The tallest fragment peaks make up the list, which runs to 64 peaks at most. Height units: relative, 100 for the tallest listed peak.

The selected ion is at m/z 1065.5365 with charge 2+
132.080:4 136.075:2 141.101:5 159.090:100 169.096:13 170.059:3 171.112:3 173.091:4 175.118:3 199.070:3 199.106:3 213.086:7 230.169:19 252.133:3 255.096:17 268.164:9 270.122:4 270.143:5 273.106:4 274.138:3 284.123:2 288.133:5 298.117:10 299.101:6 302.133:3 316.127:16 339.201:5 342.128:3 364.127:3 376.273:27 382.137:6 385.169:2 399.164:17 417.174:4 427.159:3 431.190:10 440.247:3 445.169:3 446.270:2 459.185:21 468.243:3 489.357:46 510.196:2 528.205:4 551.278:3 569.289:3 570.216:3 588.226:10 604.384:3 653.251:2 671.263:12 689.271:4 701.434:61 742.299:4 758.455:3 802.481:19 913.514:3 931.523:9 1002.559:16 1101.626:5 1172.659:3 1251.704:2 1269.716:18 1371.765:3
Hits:
* [+42.0106]-TEWETATPAVAETPDIK[+229.1629] (0.99)
Modified residues: acetylation on the N-terminus and a TMT 6/10/11-plex tag on K17 | Mass error: -6.9 ppm | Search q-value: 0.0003
Matched peaks: 159.090: imm(W); 701.434: y4+; 489.357: y2+; 376.273: y1+; 459.185: b3+; 230.169: tag ion; 802.481: y5+; 1269.716: y10+; 399.164: int(WET-H2O); 255.096: b2-H2O+; 316.127: int(EW); 1002.559: y7+; 169.096: int(PA); 671.263: b5-H2O+; 298.117: int(EW-H2O); 431.190: a3+; 588.226: b4+; 931.523: y6+; 268.164: int(PAV); 213.086: int(PD); 1101.626: y8+; 270.143: int(ATP); 141.101: int(PA-CO); 288.133: int(EW-CO); 339.201: int(PAVA); 417.174: int(WET); 173.091: int(TA); 742.299: b6-H2O+; 273.106: b2+; 689.271: b5+; 604.384: y3+; 445.169: int(EWE); 569.289: int(PAVAET); 274.138: int(TAT); 427.159: int(EWE-H2O); 468.243: int(PAVAE); 302.133: int(ETA); 171.112: int(AV); 1172.659: y9+; 252.133: int(ATP-H2O); 570.216: b4-H2O+; 913.514: y6-H2O+; 199.106: int(TP); 1251.704: y10-H2O+; 284.123: int(ETA-H2O)

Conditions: The proteins were cleaved with trypsin. Peptide fragmentation: HCD.